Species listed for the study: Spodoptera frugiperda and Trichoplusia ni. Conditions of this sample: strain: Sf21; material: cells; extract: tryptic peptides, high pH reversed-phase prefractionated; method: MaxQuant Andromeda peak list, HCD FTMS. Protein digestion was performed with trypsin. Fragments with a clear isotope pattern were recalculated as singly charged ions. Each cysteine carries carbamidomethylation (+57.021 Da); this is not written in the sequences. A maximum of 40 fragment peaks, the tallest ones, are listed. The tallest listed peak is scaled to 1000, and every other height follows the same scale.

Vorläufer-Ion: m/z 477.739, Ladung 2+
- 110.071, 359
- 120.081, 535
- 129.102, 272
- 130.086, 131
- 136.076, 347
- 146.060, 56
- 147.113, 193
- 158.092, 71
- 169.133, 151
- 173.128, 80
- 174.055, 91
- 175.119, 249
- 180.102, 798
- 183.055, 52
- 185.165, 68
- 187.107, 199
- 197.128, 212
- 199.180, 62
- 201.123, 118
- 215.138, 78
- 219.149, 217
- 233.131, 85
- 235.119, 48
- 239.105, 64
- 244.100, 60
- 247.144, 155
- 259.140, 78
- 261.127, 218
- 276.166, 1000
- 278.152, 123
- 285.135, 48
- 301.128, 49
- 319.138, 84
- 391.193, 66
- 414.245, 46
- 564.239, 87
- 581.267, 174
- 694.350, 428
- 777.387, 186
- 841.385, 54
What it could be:
  LM[+15.9949]IW[+3.9949]DTR | high, 90%
Modifications: oxidation on M2 and oxidation to kynurenine on W4
Molecular formula: C41H67N11O13S
Bond coverage: 6 of 6
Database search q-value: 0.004
Precursor neutral mass: 953.463 Da
Order not fixed by the main ion series: none
Matched peaks:
- 110.071, 359 ?
- 120.081, 535 ?
- 129.102, 272 ?
- 130.086, 131 ?
- 136.076, 347 ?
- 146.060, 56 ?
- 147.113, 193 ?
- 158.092, 71 y1-NH3
- 169.133, 151 ?
- 173.128, 80 ?
- 174.055, 91 ?
- 175.119, 249 y1
- 180.102, 798 ?
- 183.055, 52 ?
- 185.165, 68 ?
- 187.107, 199 ?
- 197.128, 212 b2-CH4SO
- 199.180, 62 ?
- 201.123, 118 ?
- 215.138, 78 ?
- 219.149, 217 ?
- 233.131, 85 a2
- 235.119, 48 ?
- 239.105, 64 ?
- 244.100, 60 ?
- 247.144, 155 ?
- 259.140, 78 y2-NH3
- 261.127, 218 b2
- 276.166, 1000 y2
- 278.152, 123 ?
- 285.135, 48 ?
- 301.128, 49 ?
- 319.138, 84 ?
- 391.193, 66 y3
- 414.245, 46 ?
- 564.239, 87 y4-NH3
- 581.267, 174 y4
- 694.350, 428 y5
- 777.387, 186 y6-CH4SO
- 841.385, 54 y6